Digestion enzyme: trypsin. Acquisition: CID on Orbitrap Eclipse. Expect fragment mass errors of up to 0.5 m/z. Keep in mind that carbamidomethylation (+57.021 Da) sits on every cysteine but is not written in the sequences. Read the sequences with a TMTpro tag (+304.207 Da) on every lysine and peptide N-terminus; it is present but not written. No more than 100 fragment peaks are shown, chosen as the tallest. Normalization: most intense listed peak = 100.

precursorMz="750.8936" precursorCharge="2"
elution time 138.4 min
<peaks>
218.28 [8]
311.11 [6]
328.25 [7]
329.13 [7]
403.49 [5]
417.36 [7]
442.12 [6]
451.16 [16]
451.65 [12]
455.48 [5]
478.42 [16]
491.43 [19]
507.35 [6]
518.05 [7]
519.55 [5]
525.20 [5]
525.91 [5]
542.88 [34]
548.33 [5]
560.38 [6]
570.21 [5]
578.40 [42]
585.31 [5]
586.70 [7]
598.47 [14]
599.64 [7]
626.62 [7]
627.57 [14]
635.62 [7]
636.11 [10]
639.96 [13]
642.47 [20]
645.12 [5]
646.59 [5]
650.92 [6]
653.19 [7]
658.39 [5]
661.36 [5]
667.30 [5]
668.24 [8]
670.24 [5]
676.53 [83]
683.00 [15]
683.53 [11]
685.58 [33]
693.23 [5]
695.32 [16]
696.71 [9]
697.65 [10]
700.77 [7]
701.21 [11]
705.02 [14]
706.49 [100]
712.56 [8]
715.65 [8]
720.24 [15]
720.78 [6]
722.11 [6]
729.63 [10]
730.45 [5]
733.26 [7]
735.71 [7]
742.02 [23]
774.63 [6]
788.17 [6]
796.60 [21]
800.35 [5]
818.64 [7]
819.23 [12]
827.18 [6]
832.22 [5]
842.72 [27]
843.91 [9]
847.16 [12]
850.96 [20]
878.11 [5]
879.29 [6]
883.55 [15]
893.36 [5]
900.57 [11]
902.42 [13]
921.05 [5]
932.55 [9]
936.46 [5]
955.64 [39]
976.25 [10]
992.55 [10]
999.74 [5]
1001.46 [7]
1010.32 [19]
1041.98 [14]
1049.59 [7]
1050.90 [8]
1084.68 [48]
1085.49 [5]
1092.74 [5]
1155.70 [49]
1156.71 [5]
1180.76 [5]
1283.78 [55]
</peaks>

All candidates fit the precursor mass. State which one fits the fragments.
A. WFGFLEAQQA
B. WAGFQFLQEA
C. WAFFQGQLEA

A fits best. Matched b and y ions: 10 for A, 4 for B and 4 for C.

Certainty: 0.98
Marked peaks: 218.28 (y2), 417.36 (y4), 491.43 (b1), 955.64 (b5), 1084.68 (b6), 1155.70 (b7), 1283.78 (b8), 328.25 (y3-H2O), 992.55 (y9-H2O), 742.02 (p-H2O^2), 1085.49 (b6 13C), 1156.71 (b7 13C)